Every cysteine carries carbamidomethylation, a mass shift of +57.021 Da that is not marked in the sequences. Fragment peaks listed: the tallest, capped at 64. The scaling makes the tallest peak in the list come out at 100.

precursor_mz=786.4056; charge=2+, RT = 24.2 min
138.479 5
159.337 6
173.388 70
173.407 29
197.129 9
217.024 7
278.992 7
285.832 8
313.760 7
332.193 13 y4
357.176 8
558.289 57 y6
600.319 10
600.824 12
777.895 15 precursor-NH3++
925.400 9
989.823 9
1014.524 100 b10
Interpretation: RASSVELGVDPEGGAK (prob. 60%) / something unlisted (prob. 40%)
Measured neutral mass: 1570.797 Da

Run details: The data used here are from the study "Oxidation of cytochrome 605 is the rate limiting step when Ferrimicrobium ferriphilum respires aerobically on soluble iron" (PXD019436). The sample comes from Ferrimicrobium acidiphilum DSM 19497. Conditions of this sample: run type: fraction series; strain: DSM 19497; material: cells; fraction: basic reverse phase fraction 04. The digest was prepared with trypsin. The peptide ions were fragmented by HCD; the mass spectrometer was Orbitrap Fusion.